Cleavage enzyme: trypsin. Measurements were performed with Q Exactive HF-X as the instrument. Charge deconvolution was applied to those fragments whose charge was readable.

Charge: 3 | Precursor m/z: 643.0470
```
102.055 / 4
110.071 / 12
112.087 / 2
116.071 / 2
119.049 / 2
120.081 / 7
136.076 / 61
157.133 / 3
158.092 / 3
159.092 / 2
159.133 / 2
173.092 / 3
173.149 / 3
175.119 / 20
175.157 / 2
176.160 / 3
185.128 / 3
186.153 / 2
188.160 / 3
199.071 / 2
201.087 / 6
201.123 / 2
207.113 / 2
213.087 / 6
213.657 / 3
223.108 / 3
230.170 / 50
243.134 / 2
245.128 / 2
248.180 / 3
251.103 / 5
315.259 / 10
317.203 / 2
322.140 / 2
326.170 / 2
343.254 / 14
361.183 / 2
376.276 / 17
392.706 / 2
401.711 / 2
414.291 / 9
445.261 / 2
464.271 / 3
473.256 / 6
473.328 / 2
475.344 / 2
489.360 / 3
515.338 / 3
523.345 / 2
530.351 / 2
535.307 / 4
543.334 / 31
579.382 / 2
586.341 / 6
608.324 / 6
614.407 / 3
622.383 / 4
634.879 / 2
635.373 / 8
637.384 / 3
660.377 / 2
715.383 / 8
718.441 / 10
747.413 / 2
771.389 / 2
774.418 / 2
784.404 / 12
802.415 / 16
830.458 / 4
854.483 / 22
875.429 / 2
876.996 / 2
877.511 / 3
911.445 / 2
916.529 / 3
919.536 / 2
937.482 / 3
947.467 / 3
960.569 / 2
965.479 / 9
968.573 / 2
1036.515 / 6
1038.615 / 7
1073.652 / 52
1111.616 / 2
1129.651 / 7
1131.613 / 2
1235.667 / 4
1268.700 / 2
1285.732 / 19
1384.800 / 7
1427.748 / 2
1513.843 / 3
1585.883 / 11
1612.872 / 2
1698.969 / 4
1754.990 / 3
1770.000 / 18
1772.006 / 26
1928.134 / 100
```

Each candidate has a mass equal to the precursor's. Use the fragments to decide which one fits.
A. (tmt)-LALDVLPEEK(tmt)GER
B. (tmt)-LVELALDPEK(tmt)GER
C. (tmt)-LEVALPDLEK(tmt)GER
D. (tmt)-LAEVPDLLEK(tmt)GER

(tmt)-LAEVPDLLEK(tmt)GER (D).

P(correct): 0.99
Labelled peaks: y7 1073.652 | intact tag 230.170 | b3 543.334 | b6 854.483 | y1 175.119 | y9 1285.732 | b1 343.254 | a1 315.259 | y4 718.441 | b2 414.291 | y10 1384.800 | Imm-E 102.055 | y5-NH3 830.458 | a3 515.338 | y1-NH3 158.092 | y11 1513.843 | y3 361.183 | Imm-R-NH3 112.087 | internal EVP 326.170 | y9-NH3 1268.700 | y6 960.569